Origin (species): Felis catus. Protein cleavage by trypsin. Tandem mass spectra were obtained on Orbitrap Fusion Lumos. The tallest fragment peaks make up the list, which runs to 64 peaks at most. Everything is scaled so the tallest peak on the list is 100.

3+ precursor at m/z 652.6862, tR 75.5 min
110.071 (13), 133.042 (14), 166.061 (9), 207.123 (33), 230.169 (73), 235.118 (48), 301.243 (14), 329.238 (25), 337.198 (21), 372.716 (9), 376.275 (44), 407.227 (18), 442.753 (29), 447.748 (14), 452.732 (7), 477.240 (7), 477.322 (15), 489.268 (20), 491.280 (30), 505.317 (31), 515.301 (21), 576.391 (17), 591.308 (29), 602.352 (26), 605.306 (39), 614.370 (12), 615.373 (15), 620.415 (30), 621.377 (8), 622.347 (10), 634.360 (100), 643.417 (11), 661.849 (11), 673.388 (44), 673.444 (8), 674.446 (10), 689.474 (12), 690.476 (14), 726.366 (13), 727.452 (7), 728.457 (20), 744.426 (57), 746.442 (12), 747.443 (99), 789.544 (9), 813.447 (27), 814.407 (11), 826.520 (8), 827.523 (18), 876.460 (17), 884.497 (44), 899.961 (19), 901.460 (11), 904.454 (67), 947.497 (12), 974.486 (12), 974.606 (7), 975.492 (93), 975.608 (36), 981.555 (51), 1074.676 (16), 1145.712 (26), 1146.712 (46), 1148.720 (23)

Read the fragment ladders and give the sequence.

The precursor sits at m/z 652.6862 with charge 3+, so the neutral mass is 1955.037 Da.

We read the y series from the C-terminus, starting from water plus a proton (19.018):
y1 376.275: +357.257 = K(+229.16)
y2 505.317: +129.042 = E
y3 634.360: +129.043 = E
y4 747.443: +113.083 = L/I
y5 884.497: +137.054 = H
y6 981.555: +97.058 = P
Interval from the last y ion to the full peptide (MH+): 974.49 = a gap that this step does not resolve

b fragments, read from the N-terminus, starting with one proton (1.007):
b1 329.238: +328.231 = V with the terminal +229.16
b2 489.268: +160.030 = C(+57.02)
b3 602.352: +113.084 = L/I
b4 673.388: +71.036 = A
b5 744.426: +71.038 = A
b6 904.454: +160.028 = C(+57.02)
b7 975.492: +71.038 = A

We match the spectrum to [TMT6plex]-VC[Carbamidomethyl]LAAC[Carbamidomethyl]APHLEEK[TMT6plex], calculated mass 1955.037 Da. The masses do not tell L from I, so that choice is not read from the ladders.

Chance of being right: 0.99
Ions assigned: 376.275 (y1), 505.317 (y2), 634.360 (y3), 747.443 (y4), 884.497 (y5), 442.753 (y5++), 981.555 (y6), 491.280 (y6++), 814.407 (y12++), 329.238 (b1), 489.268 (b2), 602.352 (b3), 673.388 (b4), 744.426 (b5), 904.454 (b6), 975.492 (b7), 605.306 (b9++), 661.849 (b10++), 726.366 (b11++), 301.243 (a1), 876.460 (a6), 947.497 (a7), 207.123 (internal PH-CO), 235.118 (internal PH), 110.071 (imm(H)), 133.042 (imm(C(cam))), 230.169 (tag ion)